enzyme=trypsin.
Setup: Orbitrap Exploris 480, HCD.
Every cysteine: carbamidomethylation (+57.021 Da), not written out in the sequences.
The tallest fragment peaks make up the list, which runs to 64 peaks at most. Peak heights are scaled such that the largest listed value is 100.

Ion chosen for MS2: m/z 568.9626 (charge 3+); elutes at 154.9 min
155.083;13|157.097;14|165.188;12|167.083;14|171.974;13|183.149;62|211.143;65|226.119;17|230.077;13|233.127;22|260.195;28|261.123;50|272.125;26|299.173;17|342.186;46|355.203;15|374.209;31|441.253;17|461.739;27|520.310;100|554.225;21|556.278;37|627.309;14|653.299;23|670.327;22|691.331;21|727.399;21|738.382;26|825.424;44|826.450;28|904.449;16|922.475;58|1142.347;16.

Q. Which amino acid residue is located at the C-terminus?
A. Lysine, written K.

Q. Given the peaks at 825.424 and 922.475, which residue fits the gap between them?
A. The step is 97.051; proline (P) has residue mass 97.053 and matches it.

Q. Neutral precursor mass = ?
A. Multiplying (m/z − 1.00728) by 3 gives a neutral mass of 1703.866 Da.

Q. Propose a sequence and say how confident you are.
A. PIMVDNLPSSMPYIK - confident, 99%

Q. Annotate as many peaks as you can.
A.
a2: 183.149
b2: 211.143
DN internal: 230.077
PY-CO internal: 233.127
y2: 260.195
PY internal: 261.123
PSS internal: 272.125
b3: 342.186
PYI internal: 374.209
b4: 441.253
y8++: 461.739
y4: 520.310
b5: 556.278
b6-NH3: 653.299
b6: 670.327
y6: 738.382
y7: 825.424
y8-H2O: 904.449
y8: 922.475

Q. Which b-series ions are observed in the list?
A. b2, b3, b4, b5 and b6.

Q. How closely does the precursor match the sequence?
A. The theoretical value, m/z 568.9615, yields a relative error of +1.9 ppm.